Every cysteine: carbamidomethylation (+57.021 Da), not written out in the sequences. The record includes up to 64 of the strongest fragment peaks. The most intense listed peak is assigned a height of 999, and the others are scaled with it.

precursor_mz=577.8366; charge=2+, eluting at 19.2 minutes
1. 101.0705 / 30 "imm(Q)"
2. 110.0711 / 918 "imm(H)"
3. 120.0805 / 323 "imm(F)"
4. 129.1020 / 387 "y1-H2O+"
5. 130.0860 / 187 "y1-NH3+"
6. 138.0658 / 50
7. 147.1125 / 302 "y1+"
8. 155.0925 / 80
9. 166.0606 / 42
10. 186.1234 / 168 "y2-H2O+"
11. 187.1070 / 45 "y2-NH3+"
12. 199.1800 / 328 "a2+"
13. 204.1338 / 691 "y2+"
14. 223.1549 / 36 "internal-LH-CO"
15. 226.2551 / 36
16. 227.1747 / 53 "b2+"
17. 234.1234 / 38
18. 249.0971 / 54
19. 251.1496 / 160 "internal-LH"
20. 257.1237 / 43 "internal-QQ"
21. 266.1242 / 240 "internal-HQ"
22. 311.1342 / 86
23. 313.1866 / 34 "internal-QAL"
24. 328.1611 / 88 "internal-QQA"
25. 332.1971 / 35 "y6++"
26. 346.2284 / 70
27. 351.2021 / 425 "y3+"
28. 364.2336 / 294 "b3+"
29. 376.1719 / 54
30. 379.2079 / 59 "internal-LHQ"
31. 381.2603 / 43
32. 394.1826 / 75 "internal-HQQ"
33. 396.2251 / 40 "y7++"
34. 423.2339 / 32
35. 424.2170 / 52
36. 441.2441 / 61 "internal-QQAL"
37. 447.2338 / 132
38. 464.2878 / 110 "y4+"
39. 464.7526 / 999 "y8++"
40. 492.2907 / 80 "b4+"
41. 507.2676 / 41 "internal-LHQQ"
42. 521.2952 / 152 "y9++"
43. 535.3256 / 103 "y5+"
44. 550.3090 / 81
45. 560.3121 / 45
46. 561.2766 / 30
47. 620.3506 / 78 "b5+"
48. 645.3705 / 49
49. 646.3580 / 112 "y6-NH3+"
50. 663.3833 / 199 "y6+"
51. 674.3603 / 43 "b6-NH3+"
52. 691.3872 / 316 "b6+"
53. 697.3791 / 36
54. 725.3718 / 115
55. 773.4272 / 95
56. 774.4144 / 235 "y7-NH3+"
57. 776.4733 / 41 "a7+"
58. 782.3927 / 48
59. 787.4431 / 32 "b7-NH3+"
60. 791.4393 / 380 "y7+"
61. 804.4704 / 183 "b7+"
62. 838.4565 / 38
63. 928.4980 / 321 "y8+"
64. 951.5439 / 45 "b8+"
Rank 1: LLHQQALFGK
Assignment confidence: near certain, 99%
Theoretical neutral mass: 1153.6608 Da | Precursor error: -1.8 ppm | Matched intensity: 87% | Bonds covered: 9 of 9 | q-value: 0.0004

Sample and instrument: The proteins underwent trypsin digestion. For these measurements the instrument was Orbitrap Exploris 480.